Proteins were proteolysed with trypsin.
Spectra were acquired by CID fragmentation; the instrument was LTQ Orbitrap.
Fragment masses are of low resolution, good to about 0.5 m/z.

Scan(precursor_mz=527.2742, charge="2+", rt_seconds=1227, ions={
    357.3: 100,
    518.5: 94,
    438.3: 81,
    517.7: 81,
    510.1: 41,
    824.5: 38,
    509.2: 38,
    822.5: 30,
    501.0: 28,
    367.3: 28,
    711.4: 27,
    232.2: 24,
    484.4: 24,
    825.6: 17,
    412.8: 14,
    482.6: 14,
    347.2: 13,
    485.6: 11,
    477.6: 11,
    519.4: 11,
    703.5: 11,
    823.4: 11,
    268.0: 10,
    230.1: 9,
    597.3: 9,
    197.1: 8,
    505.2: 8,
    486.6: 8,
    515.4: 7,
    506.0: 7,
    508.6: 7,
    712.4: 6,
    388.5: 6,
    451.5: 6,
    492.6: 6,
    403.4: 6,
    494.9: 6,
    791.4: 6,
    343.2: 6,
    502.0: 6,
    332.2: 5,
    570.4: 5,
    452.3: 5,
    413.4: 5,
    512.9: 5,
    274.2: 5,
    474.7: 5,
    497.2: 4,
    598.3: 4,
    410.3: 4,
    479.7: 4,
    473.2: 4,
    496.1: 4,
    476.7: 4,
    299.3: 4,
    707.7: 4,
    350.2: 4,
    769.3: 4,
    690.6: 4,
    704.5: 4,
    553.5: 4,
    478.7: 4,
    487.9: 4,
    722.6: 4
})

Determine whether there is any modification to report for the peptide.
No, none.

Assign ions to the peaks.
* 232.2 = y2
* 347.2 = y3
* 484.4 = y4
* 597.3 = y5
* 711.4 = y6
* 824.5 = y7
* 412.8 = y7++
* 230.1 = b2
* 343.2 = b3
* 570.4 = b5
* 822.5 = b7
* 518.5 = p-H2O++
* 485.6 = y4 13C
* 598.3 = y5 13C
* 712.4 = y6 13C
* 823.4 = b7 13C
* 825.6 = y7 13C

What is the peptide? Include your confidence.
TQLNLHDGR 0.99

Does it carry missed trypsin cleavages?
None present.

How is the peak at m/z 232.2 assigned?
The identity of the m/z 232.2 peak is y2: the last 2 residues (GR), charge 1+.